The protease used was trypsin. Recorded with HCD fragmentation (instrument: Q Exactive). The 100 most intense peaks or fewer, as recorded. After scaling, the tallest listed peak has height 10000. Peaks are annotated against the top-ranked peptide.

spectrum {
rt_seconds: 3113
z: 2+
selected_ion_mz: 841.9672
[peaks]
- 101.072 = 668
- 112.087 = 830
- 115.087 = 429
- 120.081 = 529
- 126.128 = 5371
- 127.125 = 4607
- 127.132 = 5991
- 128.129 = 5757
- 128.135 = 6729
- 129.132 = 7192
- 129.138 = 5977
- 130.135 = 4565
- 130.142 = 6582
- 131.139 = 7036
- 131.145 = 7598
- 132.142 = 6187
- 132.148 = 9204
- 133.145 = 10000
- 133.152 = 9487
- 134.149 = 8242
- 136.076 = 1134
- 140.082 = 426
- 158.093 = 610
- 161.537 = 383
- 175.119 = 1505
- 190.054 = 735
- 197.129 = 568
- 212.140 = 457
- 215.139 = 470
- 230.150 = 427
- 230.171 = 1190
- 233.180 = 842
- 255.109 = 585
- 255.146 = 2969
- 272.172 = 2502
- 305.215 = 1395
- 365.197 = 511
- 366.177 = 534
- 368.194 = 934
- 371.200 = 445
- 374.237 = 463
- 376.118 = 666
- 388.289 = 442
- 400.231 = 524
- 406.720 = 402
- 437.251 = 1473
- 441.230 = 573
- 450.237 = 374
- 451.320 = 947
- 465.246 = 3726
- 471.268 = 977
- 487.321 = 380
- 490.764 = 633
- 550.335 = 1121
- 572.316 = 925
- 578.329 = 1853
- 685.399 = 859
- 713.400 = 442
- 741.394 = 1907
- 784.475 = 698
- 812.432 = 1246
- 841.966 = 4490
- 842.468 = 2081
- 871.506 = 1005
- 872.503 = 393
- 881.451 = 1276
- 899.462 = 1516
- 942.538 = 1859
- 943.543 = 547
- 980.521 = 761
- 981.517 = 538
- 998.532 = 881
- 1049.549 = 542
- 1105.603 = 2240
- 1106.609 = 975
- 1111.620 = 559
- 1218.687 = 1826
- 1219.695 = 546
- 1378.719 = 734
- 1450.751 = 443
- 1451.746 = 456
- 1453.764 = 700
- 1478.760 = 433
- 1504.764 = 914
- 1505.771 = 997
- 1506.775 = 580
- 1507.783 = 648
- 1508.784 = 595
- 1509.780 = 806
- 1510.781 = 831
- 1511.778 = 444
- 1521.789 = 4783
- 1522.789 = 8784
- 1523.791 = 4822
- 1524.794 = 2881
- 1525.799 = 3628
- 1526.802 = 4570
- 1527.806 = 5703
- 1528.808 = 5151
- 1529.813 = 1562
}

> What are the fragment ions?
{"175.119": "y1 +R", "272.172": "y2 +P", "400.231": "y3 +Q", "471.268": "y4 +A", "572.316": "y5 +T", "685.399": "y6 +L", "784.475": "y7 +V", "871.506": "y8 +S", "942.538": "y9 +A", "1105.603": "y10 +Y", "1218.687": "y11 +L", "465.246": "b1 +(+304.21)-C(+57.02)", "578.329": "b2 +L", "741.394": "b3 +Y", "812.432": "b4 +A", "899.462": "b5 +S", "998.532": "b6 +V", "1111.620": "b7 +L", "158.093": "y1-NH3", "255.146": "y2-NH3", "881.451": "b5-H2O", "980.521": "b6-H2O", "437.251": "a1", "550.335": "a2", "713.400": "a3", "841.966": "precursor++", "101.072": "Q immonium", "112.087": "R-NH3 immonium", "136.076": "Y immonium", "305.215": "cleaved tag", "126.128": "reporter", "127.125": "reporter", "127.132": "reporter", "128.129": "reporter", "128.135": "reporter", "129.132": "reporter", "129.138": "reporter", "130.135": "reporter", "130.142": "reporter", "131.139": "reporter", "131.145": "reporter", "132.142": "reporter", "132.148": "reporter", "133.145": "reporter", "133.152": "reporter", "134.149": "reporter", "842.468": "precursor++ isotope", "872.503": "y8 isotope", "943.543": "y9 isotope", "981.517": "b6-H2O isotope", "1106.609": "y10 isotope", "1219.695": "y11 isotope"}

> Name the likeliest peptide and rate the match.
(+304.21)-C(+57.02)LYASVLTAQPR (0.99)